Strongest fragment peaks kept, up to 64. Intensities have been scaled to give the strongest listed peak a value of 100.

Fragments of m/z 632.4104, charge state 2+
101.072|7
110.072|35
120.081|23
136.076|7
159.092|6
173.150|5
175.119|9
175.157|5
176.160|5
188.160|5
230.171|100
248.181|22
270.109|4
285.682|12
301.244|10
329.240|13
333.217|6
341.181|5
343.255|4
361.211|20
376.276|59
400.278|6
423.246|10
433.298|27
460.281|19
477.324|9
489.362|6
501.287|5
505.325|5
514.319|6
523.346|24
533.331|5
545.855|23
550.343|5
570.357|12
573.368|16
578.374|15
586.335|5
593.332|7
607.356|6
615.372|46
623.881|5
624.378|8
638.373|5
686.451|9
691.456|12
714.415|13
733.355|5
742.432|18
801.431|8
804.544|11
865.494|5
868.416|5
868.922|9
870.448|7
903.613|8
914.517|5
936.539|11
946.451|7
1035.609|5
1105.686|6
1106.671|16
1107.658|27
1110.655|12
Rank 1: [+229.1629]-MVLITTK[+229.1629] (0.75); else [+229.1629]-MVIITTK[+229.1629] (0.20)
Precursor neutral mass: 1262.806 Da
Fragment assignments (top candidate): 230.171 -> tag ion | 376.276 -> y1 | 361.211 -> b1 | 460.281 -> b2 | 573.368 -> b3 | 578.374 -> y3 | 691.456 -> y4 | 804.544 -> y5 | 686.451 -> b4 | 477.324 -> y2 | 903.613 -> y6 | 333.217 -> a1

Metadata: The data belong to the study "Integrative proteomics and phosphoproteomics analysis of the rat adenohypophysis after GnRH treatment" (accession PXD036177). The biological material was derived from Rattus norvegicus. Enzyme used for proteolysis: trypsin. Recorded with HCD fragmentation (instrument: Q Exactive HF).